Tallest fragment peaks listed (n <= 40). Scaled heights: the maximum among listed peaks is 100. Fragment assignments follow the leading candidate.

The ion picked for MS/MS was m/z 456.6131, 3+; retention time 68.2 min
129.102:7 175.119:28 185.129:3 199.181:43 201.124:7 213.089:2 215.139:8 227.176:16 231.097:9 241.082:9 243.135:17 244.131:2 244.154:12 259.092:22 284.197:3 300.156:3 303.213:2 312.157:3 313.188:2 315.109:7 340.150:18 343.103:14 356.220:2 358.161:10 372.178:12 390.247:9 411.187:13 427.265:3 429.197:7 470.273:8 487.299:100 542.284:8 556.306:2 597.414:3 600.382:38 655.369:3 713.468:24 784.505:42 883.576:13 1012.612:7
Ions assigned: y4 487.30, a2 199.18, y7 784.51, y5 600.38, y1 175.12, y6 713.47, internal-EE 259.09, internal-EEV-H2O 340.15, internal-LE 243.14, b2 227.18, y8 883.58, y4++ 244.15, internal-LEE 372.18, internal-EEV 358.16, y3 390.25, internal-EE-H2O 241.08, internal-EE-CO 231.10, internal-LE-CO 215.14, y4-NH3 470.27, internal-EEVA 429.20, y9 1012.61, internal-AI 185.13, b6 655.37, internal-VAI 284.20, internal-EVA 300.16, b3 356.22, internal-PSK 313.19, y2 303.21
Candidates, best first:
* ILEEVAIIPSKR, 0.99
Chemical formula: C62H110N16O18 | Bonds covered: 10 of 11 | Residues the ladder does not order: none

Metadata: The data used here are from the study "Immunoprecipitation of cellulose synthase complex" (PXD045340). The biological source of the sample is Arabidopsis thaliana. Sample details: material: seedlings; genotype: expressing LTi6b-GFP; treatment: control bait LTi6b-GFP; time: 10 days old; extract: GFP-Trap immunoprecipitation, on-bead trypsin digest. Digestion enzyme: trypsin. Spectra were acquired by HCD fragmentation; the instrument was Q Exactive.